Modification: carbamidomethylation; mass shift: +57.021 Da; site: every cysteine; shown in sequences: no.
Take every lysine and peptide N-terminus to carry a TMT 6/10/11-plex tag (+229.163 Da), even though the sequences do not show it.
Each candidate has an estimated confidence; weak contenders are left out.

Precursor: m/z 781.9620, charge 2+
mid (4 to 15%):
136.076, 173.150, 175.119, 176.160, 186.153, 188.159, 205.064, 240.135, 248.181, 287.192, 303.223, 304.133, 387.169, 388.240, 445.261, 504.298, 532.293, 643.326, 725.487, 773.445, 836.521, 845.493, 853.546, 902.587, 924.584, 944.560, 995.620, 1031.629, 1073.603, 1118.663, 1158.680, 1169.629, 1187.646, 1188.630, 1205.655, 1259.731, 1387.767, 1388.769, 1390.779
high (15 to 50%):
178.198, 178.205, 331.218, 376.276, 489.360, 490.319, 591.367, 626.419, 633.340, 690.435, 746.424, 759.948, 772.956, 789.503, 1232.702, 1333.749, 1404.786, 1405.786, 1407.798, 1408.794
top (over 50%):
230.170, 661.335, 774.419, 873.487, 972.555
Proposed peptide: TGGSEIVVTNK
Match probability: 99%
Mods: only the fixed ones; Chemical formula: C62[13C]8H121N15[15N]2O22; Calculated mass: 1561.9081 Da; Precursor error: +0.9 ppm; Bonds covered: 10 of 10; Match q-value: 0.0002; Taxon: Mus musculus; Precursor neutral mass: 1561.909 Da; Stretches of unproven order: none
Ion assignments:
  230.170 cleaved tag
  303.223 a1
  331.218 b1
  376.276 y1
  388.240 b2
  445.261 b3
  490.319 y2
  504.298 a4
  532.293 b4
  591.367 y3
  633.340 a5
  643.326 b5-H2O
  661.335 b5
  690.435 y4
  746.424 a6
  772.956 precursor-H2O 2+
  773.445 precursor-NH3 2+
  774.419 b6
  789.503 y5
  845.493 a7
  873.487 b7
  902.587 y6
  944.560 a8
  972.555 b8
  1031.629 y7
  1073.603 b9
  1118.663 y8
  1169.629 b10-H2O
  1187.646 b10
  1232.702 y10

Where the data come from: In terms of species, the sample is from Mus musculus. The sample: run type: fraction series; material: liver; genotype: Hlcs floxed; time: 24 h fasted; tmt mix: eGFP-injected control and iCre-injected Hlcs liver knockout; fraction: 2. Proteins were cut into peptides with trypsin. The spectra come from Orbitrap Fusion Lumos, and fragmentation was by HCD.